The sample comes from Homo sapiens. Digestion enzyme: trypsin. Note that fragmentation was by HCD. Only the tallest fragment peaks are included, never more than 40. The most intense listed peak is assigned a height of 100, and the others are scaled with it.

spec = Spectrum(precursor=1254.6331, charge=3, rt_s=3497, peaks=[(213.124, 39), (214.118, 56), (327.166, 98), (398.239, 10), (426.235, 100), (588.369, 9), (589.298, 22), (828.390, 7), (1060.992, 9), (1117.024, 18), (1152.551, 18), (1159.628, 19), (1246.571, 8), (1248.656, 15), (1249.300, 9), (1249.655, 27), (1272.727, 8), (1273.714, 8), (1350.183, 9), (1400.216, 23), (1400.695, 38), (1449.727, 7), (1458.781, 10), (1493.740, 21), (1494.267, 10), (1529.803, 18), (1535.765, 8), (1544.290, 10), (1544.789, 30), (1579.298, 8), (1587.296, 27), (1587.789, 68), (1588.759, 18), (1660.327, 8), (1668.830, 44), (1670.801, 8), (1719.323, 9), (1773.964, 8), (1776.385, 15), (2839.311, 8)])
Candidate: (ac)-AVNVYSTSVTSDNLSRHDMLAWINESLQLNLTK, probability 90%
Mods: acetylation on the N-terminus
Explained intensity: 73%
Bond coverage: 14 of 32
Species: Homo sapiens
Neutral mass: 3760.877 Da
Residues the ladder does not order: A1-V2, S6-S8, T10-D12, N13-L14, S15-D18, M19-L20, N24-Q28, L29-K33
Matched peaks:
426.235 b4
327.166 b3
1587.789 b28++
214.118 internal VN
1668.830 y29++
213.124 b2
1587.296 y28++
1400.216 y24++
589.298 b5
1493.740 b14
1159.628 y10
1152.551 b21++
1529.803 y13
1117.024 b20++
1248.656 y21++
1458.781 y12
398.239 a4
588.369 y5
1660.327 y29-NH3++
1773.964 y15
1272.727 y11
1449.727 y25++